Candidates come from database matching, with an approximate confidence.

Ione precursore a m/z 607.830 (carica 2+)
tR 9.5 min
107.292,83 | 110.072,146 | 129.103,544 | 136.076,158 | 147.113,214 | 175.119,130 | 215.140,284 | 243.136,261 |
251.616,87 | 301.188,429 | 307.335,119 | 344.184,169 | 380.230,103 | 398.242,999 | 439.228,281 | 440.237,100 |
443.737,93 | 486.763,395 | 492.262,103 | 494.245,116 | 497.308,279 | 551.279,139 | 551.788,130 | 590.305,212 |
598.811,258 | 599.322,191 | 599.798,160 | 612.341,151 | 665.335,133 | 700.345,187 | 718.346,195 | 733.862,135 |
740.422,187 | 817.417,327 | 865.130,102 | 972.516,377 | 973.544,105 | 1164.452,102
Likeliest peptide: LETMKDVPPGK
Match confidence: 99%
Modifications: none
Molecular formula: C53H91N13O17S
Explained intensity: 70%
Bond coverage: 9 of 10
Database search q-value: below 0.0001
From protein: Uroporphyrinogen decarboxylase (DEACI_1425, A0A8S0WF84)
Protein's organism: Acididesulfobacillus acetoxydans
Order taken from the database: P9-G10
Matched peaks:
129.103,y1-H2O
147.113,y1
215.140,a2
243.136,b2
301.188,y3
344.184,b3
380.230,y4-H2O
398.242,y4
486.763,y9^2
497.308,y5
551.279,y10^2
598.811,prec-H2O^2
599.322,prec-NH3^2
612.341,y6
700.345,b6-H2O
718.346,b6
740.422,y7
817.417,b7
972.516,y9

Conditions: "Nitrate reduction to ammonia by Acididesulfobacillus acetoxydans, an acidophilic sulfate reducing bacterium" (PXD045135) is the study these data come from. The sample was obtained from Acididesulfobacillus acetoxydans. Digest: trypsin. Acquisition: HCD on Orbitrap Exploris 480.